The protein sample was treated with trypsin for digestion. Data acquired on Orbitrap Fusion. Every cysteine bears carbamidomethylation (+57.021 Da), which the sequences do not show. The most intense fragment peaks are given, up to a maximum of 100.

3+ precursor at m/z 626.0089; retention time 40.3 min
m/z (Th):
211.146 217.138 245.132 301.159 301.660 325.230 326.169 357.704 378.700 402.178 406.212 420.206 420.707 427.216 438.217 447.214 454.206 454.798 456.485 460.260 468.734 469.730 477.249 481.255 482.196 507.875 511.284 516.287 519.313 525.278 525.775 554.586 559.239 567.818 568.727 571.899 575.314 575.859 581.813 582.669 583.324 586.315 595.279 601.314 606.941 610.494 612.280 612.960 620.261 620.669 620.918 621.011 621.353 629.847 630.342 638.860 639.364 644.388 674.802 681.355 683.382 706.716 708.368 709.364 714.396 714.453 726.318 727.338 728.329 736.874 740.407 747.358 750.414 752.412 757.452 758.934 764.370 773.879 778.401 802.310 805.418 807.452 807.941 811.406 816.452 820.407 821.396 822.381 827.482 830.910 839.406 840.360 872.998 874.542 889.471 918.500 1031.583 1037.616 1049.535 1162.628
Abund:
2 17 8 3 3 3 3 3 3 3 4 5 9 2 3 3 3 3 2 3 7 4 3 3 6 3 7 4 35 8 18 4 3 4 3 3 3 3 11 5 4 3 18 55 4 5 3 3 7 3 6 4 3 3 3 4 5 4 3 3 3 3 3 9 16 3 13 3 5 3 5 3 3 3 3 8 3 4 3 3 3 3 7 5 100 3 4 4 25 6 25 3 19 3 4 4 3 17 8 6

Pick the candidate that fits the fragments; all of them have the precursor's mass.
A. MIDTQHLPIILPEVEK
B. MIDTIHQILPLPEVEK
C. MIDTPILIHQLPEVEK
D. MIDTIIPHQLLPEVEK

Which one? A, MIDTQHLPIILPEVEK.

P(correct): 99%
Identified fragments: 217.14 [a2] | 245.13 [b2] | 301.16 [y5++] | 326.17 [int. PEV] | 357.70 [y6++] | 420.21 [b7++] | 468.73 [b8++] | 482.20 [int. DTQH] | 519.31 [y9++] | 525.28 [b9++] | 575.86 [y10++] | 581.81 [b10++] | 601.31 [y5] | 629.85 [b11-NH3++] | 644.39 [y11++] | 714.40 [y6] | 726.32 [b6] | 750.41 [y13-NH3++] | 758.93 [y13++] | 807.45 [y14-H2O++] | 807.94 [y14-NH3++] | 811.41 [a7] | 816.45 [y14++] | 821.40 [b7-H2O] | 822.38 [b7-NH3] | 827.48 [y7] | 839.41 [b7] | 873.00 [y15++] | 1037.62 [y9] | 1049.54 [b9] | 1162.63 [b10]